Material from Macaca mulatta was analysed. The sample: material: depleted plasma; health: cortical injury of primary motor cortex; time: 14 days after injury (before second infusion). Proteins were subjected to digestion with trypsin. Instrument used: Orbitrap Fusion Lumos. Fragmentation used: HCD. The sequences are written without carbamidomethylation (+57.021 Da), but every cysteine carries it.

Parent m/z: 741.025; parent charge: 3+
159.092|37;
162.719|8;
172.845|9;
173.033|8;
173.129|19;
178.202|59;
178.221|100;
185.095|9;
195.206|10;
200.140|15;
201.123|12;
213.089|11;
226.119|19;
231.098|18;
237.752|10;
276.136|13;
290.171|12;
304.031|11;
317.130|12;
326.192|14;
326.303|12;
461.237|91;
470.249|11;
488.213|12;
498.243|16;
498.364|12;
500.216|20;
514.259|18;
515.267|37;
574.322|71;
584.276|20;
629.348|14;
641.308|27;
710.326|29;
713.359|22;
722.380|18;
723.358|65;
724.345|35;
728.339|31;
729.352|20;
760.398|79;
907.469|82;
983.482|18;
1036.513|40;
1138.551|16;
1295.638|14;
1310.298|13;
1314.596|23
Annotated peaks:
y2 +E[Methyl]K 290.171
y4 +GN 461.237
y5 +L 574.322
y6 +W 760.398
y7 +F 907.469
y8 +E 1036.513
y11 +GTT 1295.638
b6 641.308
b7 +S 728.339
b13 1314.596
b7-H2O 710.326
b12-H2O^2 584.276
int. LS-CO 173.129
int. SP 185.095
int. LS 201.123
int. TE-H2O 213.089
int. TE 231.098
immonium W 159.092
Interpretation: EGFGHLSPTGTTEFWLGNE[Methyl]K (prob. 0.35) or anything else (prob. 0.65)